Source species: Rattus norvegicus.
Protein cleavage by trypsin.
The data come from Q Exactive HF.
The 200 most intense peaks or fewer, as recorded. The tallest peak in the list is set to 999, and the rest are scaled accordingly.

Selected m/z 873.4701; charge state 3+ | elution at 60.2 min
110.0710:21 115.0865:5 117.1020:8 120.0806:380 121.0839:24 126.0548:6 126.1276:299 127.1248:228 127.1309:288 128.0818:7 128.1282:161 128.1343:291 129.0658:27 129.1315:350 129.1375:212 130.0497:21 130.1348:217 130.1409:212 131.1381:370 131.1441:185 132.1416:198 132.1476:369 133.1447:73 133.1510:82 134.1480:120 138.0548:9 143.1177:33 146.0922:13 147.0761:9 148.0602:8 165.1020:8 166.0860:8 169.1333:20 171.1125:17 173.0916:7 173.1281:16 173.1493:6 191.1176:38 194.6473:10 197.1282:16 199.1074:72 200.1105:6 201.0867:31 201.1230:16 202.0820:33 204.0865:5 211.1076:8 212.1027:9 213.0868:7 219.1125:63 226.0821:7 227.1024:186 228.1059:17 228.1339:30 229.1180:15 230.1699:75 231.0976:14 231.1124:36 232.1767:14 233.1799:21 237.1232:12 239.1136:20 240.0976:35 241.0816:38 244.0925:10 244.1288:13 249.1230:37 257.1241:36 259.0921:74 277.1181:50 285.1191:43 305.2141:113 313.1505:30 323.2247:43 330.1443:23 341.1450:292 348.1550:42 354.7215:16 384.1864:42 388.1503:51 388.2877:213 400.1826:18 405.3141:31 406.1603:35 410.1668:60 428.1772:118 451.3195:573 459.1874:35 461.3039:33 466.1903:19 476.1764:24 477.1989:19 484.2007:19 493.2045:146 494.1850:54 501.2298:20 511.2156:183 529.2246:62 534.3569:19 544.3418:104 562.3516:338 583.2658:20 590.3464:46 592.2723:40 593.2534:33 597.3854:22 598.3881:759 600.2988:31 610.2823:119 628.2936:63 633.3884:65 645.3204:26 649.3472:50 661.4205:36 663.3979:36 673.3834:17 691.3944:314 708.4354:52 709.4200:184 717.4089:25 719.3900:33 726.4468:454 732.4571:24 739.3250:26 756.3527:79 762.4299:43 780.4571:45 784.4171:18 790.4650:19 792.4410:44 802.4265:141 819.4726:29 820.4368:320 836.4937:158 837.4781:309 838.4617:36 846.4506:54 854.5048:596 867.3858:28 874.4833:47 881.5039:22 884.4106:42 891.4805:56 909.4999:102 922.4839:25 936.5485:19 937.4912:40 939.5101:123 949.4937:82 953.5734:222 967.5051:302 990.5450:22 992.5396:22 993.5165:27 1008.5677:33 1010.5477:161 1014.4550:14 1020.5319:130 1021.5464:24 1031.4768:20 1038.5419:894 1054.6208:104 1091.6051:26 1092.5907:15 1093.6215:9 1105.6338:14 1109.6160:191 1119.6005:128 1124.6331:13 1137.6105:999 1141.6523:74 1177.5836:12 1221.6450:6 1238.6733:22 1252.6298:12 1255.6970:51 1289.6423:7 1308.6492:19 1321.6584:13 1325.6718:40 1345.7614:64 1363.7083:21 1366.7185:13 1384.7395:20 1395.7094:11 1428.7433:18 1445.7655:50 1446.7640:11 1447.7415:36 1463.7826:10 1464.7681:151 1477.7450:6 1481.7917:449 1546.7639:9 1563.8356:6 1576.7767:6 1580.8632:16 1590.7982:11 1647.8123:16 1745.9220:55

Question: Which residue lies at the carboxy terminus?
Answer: That is lysine (K).

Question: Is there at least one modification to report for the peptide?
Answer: Yes: a TMTpro tag on K2 and a TMTpro tag on K17.

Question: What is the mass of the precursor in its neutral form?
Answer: 2617.388 Da, from (m/z − 1.00728) × 3.

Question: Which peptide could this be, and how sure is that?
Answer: {"EK[TMTpro]EEFAVPENSTVQQFK[TMTpro]": "high"}

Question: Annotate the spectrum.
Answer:
120.0806 → imm. F
121.0839 → imm. F isotope
126.1276 → reporter
127.1248 → reporter
127.1309 → reporter
128.1282 → reporter
128.1343 → reporter
129.1315 → reporter
129.1375 → reporter
130.1348 → reporter
130.1409 → reporter
131.1381 → reporter
131.1441 → reporter
132.1416 → reporter
132.1476 → reporter
133.1447 → reporter
133.1510 → reporter
134.1480 → reporter
143.1177 → AV-CO internal
169.1333 → VP-CO internal
171.1125 → AV internal
173.1281 → TV-CO internal
191.1176 → FA-CO internal
197.1282 → VP internal
199.1074 → PE-CO internal
200.1105 → PE-CO internal isotope
201.1230 → TV internal
202.0820 → NS internal
219.1125 → FA internal
226.0821 → EN-H2O internal
227.1024 → PE internal
228.1059 → PE internal isotope
228.1339 → VQ internal
231.0976 → EE-CO internal
241.0816 → EE-H2O internal
244.0925 → EN internal
249.1230 → EF-CO internal
257.1241 → QQ internal
259.0921 → EE internal
277.1181 → EF internal
305.2141 → whole tag
330.1443 → EFA-H2O internal
341.1450 → PEN internal
348.1550 → EFA internal
388.1503 → EEF-H2O internal
406.1603 → EEF internal
428.1772 → PENS internal
451.3195 → y1
477.1989 → EEFA internal
529.2246 → PENST internal
534.3569 → a2
544.3418 → b2-H2O
562.3516 → b2
598.3881 → y2
628.2936 → PENSTV internal
663.3979 → a3
673.3834 → b3-H2O
691.3944 → b3
708.4354 → y3-H2O
709.4200 → y3-NH3
726.4468 → y3
792.4410 → a4
802.4265 → b4-H2O
820.4368 → b4
836.4937 → y4-H2O
837.4781 → y4-NH3
838.4617 → K[TMTpro]EEF internal
854.5048 → y4
891.4805 → y13-NH3 2+
936.5485 → y5-NH3
939.5101 → a5
949.4937 → b5-H2O
953.5734 → y5
967.5051 → b5
1010.5477 → a6
1020.5319 → b6-H2O
1038.5419 → b6
1054.6208 → y6
1109.6160 → a7
1119.6005 → b7-H2O
1124.6331 → y7-NH3
1137.6105 → b7
1141.6523 → y7
1238.6733 → y8-NH3
1255.6970 → y8
1363.7083 → b9
1366.7185 → y9-H2O
1384.7395 → y9
1463.7826 → y10-H2O
1464.7681 → y10-NH3
1477.7450 → b10
1481.7917 → y10
1546.7639 → b11-H2O
1563.8356 → y11-NH3
1580.8632 → y11
1647.8123 → b12-H2O

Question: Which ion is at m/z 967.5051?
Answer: The peak at m/z 967.5051 belongs to b5, i.e. the first 5 residues (EKEEF), charge 1+.

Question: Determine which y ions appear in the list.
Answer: y1, y2, y3, y4, y5, y6, y7, y8, y9, y10 and y11.